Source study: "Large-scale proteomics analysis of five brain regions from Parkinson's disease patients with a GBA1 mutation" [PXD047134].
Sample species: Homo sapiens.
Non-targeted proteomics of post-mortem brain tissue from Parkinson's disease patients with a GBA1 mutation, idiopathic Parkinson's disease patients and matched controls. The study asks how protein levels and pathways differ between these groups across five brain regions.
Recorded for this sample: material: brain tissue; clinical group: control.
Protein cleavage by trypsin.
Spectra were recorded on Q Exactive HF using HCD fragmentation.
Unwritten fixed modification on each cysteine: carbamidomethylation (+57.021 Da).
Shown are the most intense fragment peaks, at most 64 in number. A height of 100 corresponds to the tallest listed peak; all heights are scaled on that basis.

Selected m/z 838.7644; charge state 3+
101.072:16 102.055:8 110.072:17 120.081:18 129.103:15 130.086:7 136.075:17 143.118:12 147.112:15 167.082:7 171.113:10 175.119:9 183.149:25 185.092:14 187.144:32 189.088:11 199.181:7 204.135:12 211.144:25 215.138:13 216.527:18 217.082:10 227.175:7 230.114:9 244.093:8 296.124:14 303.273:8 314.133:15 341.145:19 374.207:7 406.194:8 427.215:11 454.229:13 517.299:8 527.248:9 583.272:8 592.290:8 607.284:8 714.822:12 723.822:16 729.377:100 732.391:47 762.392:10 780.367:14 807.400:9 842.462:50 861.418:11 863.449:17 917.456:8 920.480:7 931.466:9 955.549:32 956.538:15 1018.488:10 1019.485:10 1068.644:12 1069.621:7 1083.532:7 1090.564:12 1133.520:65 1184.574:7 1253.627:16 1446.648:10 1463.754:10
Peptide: SESFRPNLSDPSELLLPDQIEK
Match probability: 0.99
Calculated mass: 2513.2649 Da
Precursor mass error: +2.6 ppm
Backbone bonds with an ion: 11 of 21
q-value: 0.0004
Protein: Oxidation resistance protein 1 (OXR1, Q8N573)
Residues: 701-722
Peak labels:
  101.07 Q immonium
  102.06 E immonium
  120.08 F immonium
  129.10 y1-18
  130.09 y1-17
  147.11 y1
  167.08 PS-18 internal
  183.15 LP-28 internal
  185.09 PS internal
  189.09 a2
  199.18 LL-28 internal
  211.14 LP internal
  217.08 b2
  227.18 LL internal
  244.09 DQ internal
  296.12 PSE-18 internal
  314.13 PSE internal
  341.15 PDQ internal
  427.22 PSEL internal
  454.23 LPDQ internal
  517.30 y4
  527.25 PNLSD internal
  583.27 PDQIE internal
  607.28 b5
  714.82 b13-18^2
  723.82 b13^2
  729.38 y6
  780.37 b14^2
  842.46 y7
  931.47 b8
  955.55 y8
  1018.49 b9
  1019.49 b9 13C
  1068.64 y9
  1133.52 b10
  1184.57 b21^2
  1446.65 b13